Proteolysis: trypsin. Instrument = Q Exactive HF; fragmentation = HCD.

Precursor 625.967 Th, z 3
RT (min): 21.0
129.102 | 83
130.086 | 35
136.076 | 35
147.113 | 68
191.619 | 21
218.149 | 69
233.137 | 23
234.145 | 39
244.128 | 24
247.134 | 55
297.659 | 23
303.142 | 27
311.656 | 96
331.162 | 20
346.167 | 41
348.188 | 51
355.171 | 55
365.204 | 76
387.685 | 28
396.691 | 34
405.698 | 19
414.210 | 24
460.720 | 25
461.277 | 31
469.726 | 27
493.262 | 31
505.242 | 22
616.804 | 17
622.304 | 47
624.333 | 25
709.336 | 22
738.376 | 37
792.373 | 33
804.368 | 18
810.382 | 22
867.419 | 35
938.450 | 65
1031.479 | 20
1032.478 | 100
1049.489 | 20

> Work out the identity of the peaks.
147.11: y1; 234.15: y2; 348.19: y3; 624.33: y5; 738.38: y6; 867.42: y7; 365.20: b3; 493.26: b4; 247.13: b4^2; 622.30: b5; 311.66: b5^2; 709.34: b6; 355.17: b6^2; 810.38: b7; 405.70: b7^2; 938.45: b8; 469.73: b8^2; 505.24: b9^2; 129.10: y1-H2O; 130.09: y1-NH3; 331.16: y3-NH3; 1049.49: y9-NH3; 303.14: b5-NH3^2; 346.17: b6-H2O^2; 792.37: b7-H2O; 396.69: b7-H2O^2; 460.72: b8-H2O^2; 136.08: imm(Y)

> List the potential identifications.
RAHQESTQAENYLNSK
Confidence: 0.99

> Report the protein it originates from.
Intraflagellar transport protein 43 homolog (Ift43, Q9DA69), residues 25 to 40.

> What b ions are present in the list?
b3, b4, b5, b6, b7, b8 and b9.